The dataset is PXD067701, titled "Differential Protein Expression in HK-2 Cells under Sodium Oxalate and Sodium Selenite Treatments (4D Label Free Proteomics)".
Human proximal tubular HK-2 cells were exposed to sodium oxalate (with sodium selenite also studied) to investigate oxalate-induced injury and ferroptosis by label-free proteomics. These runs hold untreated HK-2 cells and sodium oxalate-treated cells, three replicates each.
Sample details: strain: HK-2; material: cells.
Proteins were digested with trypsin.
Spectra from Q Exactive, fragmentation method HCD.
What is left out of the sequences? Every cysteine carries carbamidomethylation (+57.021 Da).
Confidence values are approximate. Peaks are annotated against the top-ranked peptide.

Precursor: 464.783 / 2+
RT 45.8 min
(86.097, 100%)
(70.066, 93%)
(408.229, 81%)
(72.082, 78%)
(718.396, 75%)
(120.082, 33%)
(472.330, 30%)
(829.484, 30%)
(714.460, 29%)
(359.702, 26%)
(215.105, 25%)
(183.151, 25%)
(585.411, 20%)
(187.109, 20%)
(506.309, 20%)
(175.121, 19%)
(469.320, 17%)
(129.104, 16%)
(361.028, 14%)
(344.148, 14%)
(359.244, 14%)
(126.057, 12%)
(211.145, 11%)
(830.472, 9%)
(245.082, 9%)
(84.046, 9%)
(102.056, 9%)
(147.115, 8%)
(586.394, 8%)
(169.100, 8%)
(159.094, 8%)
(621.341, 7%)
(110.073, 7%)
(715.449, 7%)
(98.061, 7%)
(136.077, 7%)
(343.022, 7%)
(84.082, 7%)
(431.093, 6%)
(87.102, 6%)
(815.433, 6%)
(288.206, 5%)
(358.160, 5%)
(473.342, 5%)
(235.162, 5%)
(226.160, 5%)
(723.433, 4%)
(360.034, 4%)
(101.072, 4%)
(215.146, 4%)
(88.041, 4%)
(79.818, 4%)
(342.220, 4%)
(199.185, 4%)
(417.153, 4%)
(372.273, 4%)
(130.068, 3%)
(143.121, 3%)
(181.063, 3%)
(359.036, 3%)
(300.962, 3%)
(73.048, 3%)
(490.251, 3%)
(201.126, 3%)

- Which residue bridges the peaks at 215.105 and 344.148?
  The gap equals 129.043 and corresponds to glutamate (E), which has a residue mass of 129.043.

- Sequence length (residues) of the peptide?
  8 residues in total.

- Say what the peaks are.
  175.121 = y1 +R | 288.206 = y2 +I | 359.244 = y3 +A | 472.330 = y4 +L | 585.411 = y5 +L | 714.460 = y6 +E | 829.484 = y7 +D | 215.105 = b2 +VD | 344.148 = b3 +E | 342.220 = y3-NH3 | 187.109 = a2 | 72.082 = imm V | 84.046 = imm E-H2O | 86.097 = imm L/I | 88.041 = imm D | 102.056 = imm E | 87.102 = imm L/I+i

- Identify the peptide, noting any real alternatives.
  VDELLAIR (99%)

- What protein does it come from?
  Lysosome-associated membrane glycoprotein 2 (LAMP2, P13473), residues 137 to 144.

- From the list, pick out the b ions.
  b2 and b3.

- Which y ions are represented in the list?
  y1, y2, y3, y4, y5, y6 and y7.